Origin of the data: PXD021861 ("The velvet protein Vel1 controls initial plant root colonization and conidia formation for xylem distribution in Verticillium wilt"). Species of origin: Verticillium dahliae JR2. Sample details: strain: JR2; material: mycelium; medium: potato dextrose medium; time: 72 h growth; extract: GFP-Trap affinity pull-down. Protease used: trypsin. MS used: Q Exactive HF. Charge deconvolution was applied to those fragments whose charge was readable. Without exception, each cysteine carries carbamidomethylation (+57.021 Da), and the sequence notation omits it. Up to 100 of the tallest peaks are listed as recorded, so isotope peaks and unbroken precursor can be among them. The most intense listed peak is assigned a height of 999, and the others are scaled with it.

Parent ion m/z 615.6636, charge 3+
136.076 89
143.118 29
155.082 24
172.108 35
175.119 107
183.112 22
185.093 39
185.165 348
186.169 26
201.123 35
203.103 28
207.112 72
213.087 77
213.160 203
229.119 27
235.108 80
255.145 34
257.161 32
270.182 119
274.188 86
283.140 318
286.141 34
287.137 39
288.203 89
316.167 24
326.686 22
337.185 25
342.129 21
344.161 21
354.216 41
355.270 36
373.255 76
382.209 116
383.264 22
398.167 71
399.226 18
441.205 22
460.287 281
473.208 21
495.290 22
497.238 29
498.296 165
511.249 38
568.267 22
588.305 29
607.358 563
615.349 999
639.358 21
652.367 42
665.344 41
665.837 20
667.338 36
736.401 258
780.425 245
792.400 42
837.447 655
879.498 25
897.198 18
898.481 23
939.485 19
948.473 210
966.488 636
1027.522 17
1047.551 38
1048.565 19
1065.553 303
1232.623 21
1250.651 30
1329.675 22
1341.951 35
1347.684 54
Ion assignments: 175.119: y1 +R, 274.188: y2 +V, 373.255: y3 +V, 460.287: y4 +S, 607.358: y5 +F, 736.401: y6 +E, 837.447: y7 +T, 966.488: y8 +E, 1065.553: y9 +V, 1250.651: y11 +GQ, 1347.684: y12 +P, 213.160: b2 +VI, 270.182: b3 +G, 383.264: b4 +I, 498.296: b5 +D, 652.367: b7 +PG, 780.425: b8 +Q, 879.498: b9 +V, 257.161: y2-NH3, 948.473: y8-H2O, 1047.551: y9-H2O, 588.305: y10-H2O 2+, 1232.623: y11-H2O, 1329.675: y12-H2O, 665.344: y12-H2O 2+, 185.165: a2, 355.270: a4, 155.082: int PG, 185.093: int DP-CO, 201.123: int ID-CO, 207.112: int FS-CO, 213.087: int DP, 229.119: int ID, 235.108: int FS, 283.140: int PGQ, 286.141: int GID, 382.209: int PGQV, 398.167: int DPGQ, 399.226: int IGID, 511.249: int PGQVE, 186.169: a2 isotope
Peptide: VIGIDPGQVETEFSVVR (prob. 0.99)
Mods: none | Elemental formula: C82H133N21O27 | Calculated mass: 1843.9680 Da | Explained intensity: 75% | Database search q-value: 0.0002 | Residues the ladder does not order: V1-I2